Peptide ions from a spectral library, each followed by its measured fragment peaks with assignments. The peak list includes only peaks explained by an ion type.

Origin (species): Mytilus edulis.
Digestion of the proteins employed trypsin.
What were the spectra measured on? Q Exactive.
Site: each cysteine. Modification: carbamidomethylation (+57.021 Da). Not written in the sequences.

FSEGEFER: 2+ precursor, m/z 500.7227
84.045	11 immonium E-H2O
102.055	11 immonium E
112.086	3 immonium R-NH3
120.081	100 immonium F
158.092	4 y1-NH3+
175.118	25 y1+
207.112	16 a2+
217.096	4 b2-H2O+
235.107	5 b2+
451.228	5 y3+
637.291	18 y5+
748.319	5 y6-H2O+
766.333	18 y6+
853.366	20 y7+
Confidence: 99%

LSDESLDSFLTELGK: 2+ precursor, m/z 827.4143
120.080	100 immonium F
129.102	45 y1-H2O+
147.113	20 y1+
173.128	34 a2+
183.111	18 b2-H2O+
201.123	44 b2+
204.133	32 y2+
215.138	22 internal LT
245.074	25 internal DE
298.139	31 b3-H2O+
317.218	44 y3+
547.307	88 y5+
894.485	35 y8+
1009.516	100 y9+
1122.610	26 y10+
1209.629	31 y11+
1210.642	45 y11+ isotope
Confidence: 99%

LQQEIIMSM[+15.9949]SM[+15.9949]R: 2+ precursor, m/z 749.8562
104.053	11 immonium M
175.118	31 y1+
225.122	36 b2-NH3+
242.149	100 b2+
353.182	15 b3-NH3+
370.207	29 b3+
371.192	34 internal QEI
386.164	11 internal QQE
482.224	25 b4-NH3+
499.253	49 b4+
579.253	46 y5-CH4SO+
643.251	41 y5+
710.297	89 y6-CH4SO+
774.291	73 y6+
823.375	86 y7-CH4SO+
887.373	70 y7+
936.461	78 y8-CH4SO+
1000.458	34 y8+
1065.504	55 y9-CH4SO+
1193.564	76 y10-CH4SO+
1257.553	25 y10+
Confidence: 98%